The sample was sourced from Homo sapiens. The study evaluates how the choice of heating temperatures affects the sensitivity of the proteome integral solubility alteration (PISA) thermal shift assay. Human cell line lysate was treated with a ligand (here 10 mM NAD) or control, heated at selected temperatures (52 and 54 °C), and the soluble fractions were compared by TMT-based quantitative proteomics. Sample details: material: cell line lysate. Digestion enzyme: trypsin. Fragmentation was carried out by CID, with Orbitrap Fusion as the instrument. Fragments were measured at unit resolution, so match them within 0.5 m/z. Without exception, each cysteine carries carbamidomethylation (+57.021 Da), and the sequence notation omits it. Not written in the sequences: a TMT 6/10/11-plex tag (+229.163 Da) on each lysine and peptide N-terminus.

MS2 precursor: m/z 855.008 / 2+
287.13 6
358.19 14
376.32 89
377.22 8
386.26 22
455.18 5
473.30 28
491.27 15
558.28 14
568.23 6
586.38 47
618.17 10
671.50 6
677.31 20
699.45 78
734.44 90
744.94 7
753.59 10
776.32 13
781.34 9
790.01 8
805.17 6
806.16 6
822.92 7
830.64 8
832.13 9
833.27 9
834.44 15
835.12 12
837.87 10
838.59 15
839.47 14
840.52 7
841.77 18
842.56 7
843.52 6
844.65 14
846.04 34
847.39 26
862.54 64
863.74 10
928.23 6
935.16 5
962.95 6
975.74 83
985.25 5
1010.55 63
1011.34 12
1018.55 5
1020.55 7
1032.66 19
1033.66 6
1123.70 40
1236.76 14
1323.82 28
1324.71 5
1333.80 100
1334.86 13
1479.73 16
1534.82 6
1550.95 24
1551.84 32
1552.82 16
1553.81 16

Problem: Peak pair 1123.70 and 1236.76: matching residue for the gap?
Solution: Delta = 113.06; match: leucine or isoleucine (L/I) (residue mass 113.08).

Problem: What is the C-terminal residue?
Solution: K, lysine.

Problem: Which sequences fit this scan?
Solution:
1. GVSLLYIGWDK (almost certain, 99%)

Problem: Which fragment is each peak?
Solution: 376.32 [y1], 491.27 [y2], 677.31 [y3], 734.44 [y4], 847.39 [y5], 1010.55 [y6], 1123.70 [y7], 1236.76 [y8], 1323.82 [y9], 287.13 [b1], 386.26 [b2], 473.30 [b3], 586.38 [b4], 699.45 [b5], 862.54 [b6], 975.74 [b7], 1032.66 [b8], 1333.80 [b10], 455.18 [b3-H2O], 568.23 [b4-H2O], 671.50 [a5], 358.19 [a2 or y1-H2O], 846.04 [prec-H2O²⁺], 377.22 [y1+i], 1033.66 [b8+i], 1324.71 [y9+i], 1334.86 [b10+i]

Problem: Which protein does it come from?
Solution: Proteasome subunit alpha type-4 (PSMA4, P25789), residues 131 to 141.

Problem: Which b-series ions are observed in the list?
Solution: b1, b2, b3, b4, b5, b6, b7, b8 and b10.

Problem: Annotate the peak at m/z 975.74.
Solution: The signal at m/z 975.74 is annotated b7: the first 7 residues (GVSLLYI), charge 1+.